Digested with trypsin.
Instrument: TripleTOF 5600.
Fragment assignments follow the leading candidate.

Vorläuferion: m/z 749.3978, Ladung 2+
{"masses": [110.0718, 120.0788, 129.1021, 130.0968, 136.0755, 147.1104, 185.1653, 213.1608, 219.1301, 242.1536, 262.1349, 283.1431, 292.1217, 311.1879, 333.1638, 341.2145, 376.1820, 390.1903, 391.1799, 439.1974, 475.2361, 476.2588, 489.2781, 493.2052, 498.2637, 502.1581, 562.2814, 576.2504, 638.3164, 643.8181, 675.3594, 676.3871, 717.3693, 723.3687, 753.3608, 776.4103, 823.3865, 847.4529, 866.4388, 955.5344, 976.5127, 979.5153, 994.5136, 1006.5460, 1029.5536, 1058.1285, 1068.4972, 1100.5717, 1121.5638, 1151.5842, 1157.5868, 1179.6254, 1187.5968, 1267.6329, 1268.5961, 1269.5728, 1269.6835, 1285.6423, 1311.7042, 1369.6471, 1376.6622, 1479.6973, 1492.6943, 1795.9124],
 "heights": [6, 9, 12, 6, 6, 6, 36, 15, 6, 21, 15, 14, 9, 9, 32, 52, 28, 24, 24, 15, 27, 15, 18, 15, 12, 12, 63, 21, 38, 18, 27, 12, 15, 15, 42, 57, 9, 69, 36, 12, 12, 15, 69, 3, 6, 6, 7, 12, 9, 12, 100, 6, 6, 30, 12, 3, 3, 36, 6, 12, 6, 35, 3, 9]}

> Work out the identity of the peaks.
120.0788: Imm-F; 129.1021: y1-H2O; 136.0755: Imm-Y; 147.1104: y1; 185.1653: a2; 213.1608: b2; 262.1349: y2; 341.2145: b3; 376.1820: y4; 439.1974: internal QYF; 562.2814: y6; 675.3594: y7; 776.4103: y8; 847.4529: y9; 976.5127: y10-H2O; 994.5136: y10; 1157.5868: y11; 1179.6254: b11; 1267.6329: y12-H2O; 1268.5961: y12-NH3; 1285.6423: y12

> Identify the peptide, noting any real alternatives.
  VIQYFATISVGGDK (99%)

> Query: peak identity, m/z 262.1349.
The peak at m/z 262.1349 comes from y2, that is, the last 2 residues (DK), charge 1+.